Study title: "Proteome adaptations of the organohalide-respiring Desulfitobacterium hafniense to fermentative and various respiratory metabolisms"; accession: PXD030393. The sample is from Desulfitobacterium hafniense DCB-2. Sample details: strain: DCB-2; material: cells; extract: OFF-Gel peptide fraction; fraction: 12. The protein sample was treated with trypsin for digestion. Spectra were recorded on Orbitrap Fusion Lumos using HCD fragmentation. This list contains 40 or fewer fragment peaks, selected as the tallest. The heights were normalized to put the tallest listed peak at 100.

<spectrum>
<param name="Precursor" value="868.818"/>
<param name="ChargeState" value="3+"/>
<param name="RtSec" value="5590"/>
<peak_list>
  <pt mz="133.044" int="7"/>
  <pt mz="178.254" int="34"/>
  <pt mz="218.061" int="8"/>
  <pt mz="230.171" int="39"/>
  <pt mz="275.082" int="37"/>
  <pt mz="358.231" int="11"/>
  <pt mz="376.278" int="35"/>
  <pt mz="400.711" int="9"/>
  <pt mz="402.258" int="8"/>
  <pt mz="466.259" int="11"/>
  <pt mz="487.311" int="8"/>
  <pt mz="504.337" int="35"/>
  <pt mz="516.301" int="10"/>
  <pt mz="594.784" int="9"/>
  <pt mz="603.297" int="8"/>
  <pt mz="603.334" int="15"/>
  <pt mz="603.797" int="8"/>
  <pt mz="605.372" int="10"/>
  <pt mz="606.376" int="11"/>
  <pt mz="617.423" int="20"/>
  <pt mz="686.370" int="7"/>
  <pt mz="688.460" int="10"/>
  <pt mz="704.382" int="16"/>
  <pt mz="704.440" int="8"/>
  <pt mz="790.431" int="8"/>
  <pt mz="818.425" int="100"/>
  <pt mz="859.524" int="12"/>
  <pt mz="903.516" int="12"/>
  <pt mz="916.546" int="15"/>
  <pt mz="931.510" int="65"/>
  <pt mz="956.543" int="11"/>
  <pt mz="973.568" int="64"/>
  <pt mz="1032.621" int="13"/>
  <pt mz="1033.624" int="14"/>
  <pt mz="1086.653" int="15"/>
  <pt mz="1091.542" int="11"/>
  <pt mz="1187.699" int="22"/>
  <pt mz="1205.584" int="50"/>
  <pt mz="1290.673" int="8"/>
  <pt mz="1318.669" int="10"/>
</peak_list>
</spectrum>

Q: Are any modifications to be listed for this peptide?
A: Modified: yes (a TMT 6/10/11-plex tag on the N-terminus, carbamidomethylation on C9 and a TMT 6/10/11-plex tag on K23).

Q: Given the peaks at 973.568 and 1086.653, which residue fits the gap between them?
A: The gap amounts to 113.085; the matching residue is leucine or isoleucine (L/I) at residue mass 113.084.

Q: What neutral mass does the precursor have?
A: 2603.432 Da, from (m/z − 1.00728) × 3.

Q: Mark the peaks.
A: 376.278 [y1] | 504.337 [y2] | 617.423 [y3] | 688.460 [y4] | 859.524 [y6] | 916.546 [y7] | 973.568 [y8] | 1086.653 [y9] | 1187.699 [y10] | 402.258 [b2] | 516.301 [b4] | 603.334 [b5] | 704.382 [b6] | 818.425 [b7] | 931.510 [b8] | 1091.542 [b9] | 1205.584 [b11] | 1318.669 [b12] | 487.311 [y2-NH3] | 956.543 [y8-NH3] | 686.370 [b6-H2O] | 790.431 [a7] | 903.516 [a8] | 1290.673 [a12] | 218.061 [int(C[Carbamidomethyl]G)] | 275.082 [int(C[Carbamidomethyl]GG)] | 133.044 [imm. C(cam)] | 230.171 [intact tag]

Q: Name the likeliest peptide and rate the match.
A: [TMT6plex]-TAGGSTNIC[Carbamidomethyl]GGLVTIGGGNALQK[TMT6plex]
Est. probability: 99%

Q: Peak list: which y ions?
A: y1, y2, y3, y4, y6, y7, y8, y9 and y10.